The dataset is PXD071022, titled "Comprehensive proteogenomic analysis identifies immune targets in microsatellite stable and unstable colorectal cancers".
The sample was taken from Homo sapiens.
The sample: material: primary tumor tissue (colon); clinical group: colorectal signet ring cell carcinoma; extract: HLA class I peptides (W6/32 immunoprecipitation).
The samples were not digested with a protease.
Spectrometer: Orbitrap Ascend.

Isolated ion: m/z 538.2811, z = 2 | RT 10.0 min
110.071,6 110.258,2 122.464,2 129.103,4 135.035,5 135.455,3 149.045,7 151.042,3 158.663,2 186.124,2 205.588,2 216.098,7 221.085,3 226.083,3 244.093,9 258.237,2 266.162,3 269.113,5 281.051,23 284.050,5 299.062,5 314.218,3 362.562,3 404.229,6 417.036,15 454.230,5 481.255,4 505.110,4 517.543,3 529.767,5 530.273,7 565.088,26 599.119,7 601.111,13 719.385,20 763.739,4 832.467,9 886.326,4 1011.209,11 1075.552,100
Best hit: NEIHKGKSY (prob. 0.99)
Modified residues: none; Formula: C47H74N14O15; Monoisotopic mass: 1074.5458 Da; Mass error: +1.7 ppm; Intensity explained: 51%; Cleavages seen: 5 of 8; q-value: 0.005; Source protein: Complement component C7 (C7, P10643); Residues: 240-248; Measured neutral mass: 1074.548 Da; Residues the ladder does not order: H4-K5, G6-K7, S8-Y9
Peak annotations:
| m/z | ion |
|---|---|
| 110.071 | imm H |
| 216.098 | a2 |
| 226.083 | b2-H2O |
| 244.093 | b2 |
| 269.113 | y2 |
| 314.218 | internal KGK |
| 404.229 | b7++ |
| 454.230 | y4 |
| 481.255 | y8++ |
| 529.767 | parent-NH3++ |
| 719.385 | y6 |
| 832.467 | y7 |
| 1075.552 | parent |